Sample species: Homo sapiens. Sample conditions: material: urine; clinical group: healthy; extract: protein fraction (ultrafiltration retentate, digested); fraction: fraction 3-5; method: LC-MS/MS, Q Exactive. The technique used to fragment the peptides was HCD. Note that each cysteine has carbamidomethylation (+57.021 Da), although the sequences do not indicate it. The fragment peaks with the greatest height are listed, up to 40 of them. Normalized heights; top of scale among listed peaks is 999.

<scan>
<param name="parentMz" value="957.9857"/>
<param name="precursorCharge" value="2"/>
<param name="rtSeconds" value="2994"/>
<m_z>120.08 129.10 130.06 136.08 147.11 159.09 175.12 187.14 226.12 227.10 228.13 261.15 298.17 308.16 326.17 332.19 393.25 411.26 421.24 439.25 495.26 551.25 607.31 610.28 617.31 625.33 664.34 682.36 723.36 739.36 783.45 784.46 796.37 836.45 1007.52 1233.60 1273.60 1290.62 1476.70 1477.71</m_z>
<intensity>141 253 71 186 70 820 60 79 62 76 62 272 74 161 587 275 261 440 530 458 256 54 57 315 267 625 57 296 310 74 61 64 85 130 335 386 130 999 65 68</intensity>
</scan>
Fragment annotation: 1290.62 [y12], 159.09 [imm W], 625.33 [b5], 326.17 [b3], 421.24 [b4-H2O], 439.25 [b4], 411.26 [a4], 1233.60 [y11], 1007.52 [y9], 610.28 [y5], 723.36 [y6], 682.36 [b6], 332.19 [y3], 261.15 [y2], 617.31 [y11 2+], 495.26 [y4], 129.10 [y1-H2O], 136.08 [imm Y], 308.16 [b3-H2O], 836.45 [y7], 1273.60 [y12-NH3], 227.10 [PE internal], 298.17 [a3], 147.11 [y1], 1477.71 [y13 iso1], 1476.70 [y13], 228.13 [NI internal], 664.34 [b6-H2O]
Rank 1: (-17.03)-QLTLWGPEGNILDYANK
Confidence in the match: 99%
Formula: C88H131N21O27
Source protein: Alpha-N-acetylglucosaminidase (NAGLU, P54802)
Location: 645-661
Measured neutral mass: 1913.957 Da
Order taken from the database: Q1-T3, P7-E8, G9-N10